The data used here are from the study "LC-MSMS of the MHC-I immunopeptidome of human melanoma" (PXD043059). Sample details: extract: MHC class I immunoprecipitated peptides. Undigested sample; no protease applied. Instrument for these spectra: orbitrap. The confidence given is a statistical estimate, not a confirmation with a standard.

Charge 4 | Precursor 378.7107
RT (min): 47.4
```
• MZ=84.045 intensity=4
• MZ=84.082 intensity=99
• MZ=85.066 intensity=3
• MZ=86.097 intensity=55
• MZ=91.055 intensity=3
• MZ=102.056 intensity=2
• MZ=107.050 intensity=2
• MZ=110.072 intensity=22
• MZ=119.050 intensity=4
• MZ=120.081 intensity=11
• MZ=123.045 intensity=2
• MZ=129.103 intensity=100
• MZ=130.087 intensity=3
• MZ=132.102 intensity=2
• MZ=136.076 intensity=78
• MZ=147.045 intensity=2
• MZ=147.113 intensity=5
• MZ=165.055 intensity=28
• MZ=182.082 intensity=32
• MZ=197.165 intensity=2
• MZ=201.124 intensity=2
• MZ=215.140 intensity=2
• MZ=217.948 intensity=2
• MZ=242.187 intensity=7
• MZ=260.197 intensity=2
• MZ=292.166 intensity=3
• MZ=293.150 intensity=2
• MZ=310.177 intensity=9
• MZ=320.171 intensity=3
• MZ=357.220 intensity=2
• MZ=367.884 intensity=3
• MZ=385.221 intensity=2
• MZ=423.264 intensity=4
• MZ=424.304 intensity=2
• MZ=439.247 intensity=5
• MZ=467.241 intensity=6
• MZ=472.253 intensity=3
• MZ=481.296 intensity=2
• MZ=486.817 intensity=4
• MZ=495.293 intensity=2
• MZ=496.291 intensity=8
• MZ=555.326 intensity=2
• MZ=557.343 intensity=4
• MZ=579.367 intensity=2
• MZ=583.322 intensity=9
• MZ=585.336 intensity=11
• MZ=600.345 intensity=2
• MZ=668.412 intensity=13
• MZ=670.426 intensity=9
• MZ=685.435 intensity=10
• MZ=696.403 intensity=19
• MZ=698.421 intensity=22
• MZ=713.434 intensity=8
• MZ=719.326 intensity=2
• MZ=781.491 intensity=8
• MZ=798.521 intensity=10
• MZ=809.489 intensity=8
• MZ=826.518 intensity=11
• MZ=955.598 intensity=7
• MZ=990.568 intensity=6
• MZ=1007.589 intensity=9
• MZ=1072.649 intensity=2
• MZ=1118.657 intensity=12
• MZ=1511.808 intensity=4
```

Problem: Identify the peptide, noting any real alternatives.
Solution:
#1 RYFHDTLLRKY	0.95

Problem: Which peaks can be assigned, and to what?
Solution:
y(1) 182.082
y(2) 310.177
y(4) 579.367
b(2) 320.171
b(3) 467.241
b(5) 719.326
y(2)-H2O 292.166
y(2)-NH3 293.150
a(3) 439.247
precursor 1511.808
immonium K-NH3 84.082
immonium L/I 86.097
immonium H 110.072
immonium F 120.081
immonium Y 136.076

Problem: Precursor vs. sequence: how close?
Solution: The error is +6.1 ppm, given a calculated m/z of 378.7084.

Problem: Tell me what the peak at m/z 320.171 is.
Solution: The peak at m/z 320.171 is assigned to b(2), which represents the first 2 residues (RY), charge 1+.

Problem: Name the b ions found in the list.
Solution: b2, b3 and b5.